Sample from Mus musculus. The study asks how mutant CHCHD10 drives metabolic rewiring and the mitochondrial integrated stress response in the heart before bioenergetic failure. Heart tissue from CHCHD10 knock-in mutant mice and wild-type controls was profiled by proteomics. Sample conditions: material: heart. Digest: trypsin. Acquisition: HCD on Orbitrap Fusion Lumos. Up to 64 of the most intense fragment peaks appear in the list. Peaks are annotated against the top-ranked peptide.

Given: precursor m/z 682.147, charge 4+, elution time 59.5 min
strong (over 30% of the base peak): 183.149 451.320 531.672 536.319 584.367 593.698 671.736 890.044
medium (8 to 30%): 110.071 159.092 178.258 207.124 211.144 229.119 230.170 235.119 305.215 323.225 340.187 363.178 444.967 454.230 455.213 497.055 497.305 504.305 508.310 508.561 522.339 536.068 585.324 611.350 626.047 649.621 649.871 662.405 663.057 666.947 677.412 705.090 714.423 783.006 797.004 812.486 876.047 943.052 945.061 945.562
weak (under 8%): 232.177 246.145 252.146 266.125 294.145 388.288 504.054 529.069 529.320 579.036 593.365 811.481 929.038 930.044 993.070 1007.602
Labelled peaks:
246.145  y(2)
585.324  y(5)
666.947  b(3)++
444.967  b(3)+++
797.004  b(5)++
531.672  b(5)+++
890.044  b(6)++
593.698  b(6)+++
626.047  b(7)+++
671.736  b(8)+++
714.423  b(9)+++
229.119  y(2)-NH3
340.187  PIE internal
363.178  PHQ internal
454.230  PIEN internal
110.071  Imm-H
159.092  Imm-W
305.215  whole tag
Best candidate: (+304.21)-K(+304.21)K(+304.21)YPYWPHQPIENL
Assignment confidence: high
Runners-up: none close
Formula: C112[13C]21H200N24[15N]6O30
Calculated mass: 2724.5573 Da
Explained intensity: 39%
Backbone bonds with an ion: 7 of 13
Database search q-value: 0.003
Protein match: ATP synthase peripheral stalk subunit d, mitochondrial (Atp5pd, Q9DCX2)
Organism: Mus musculus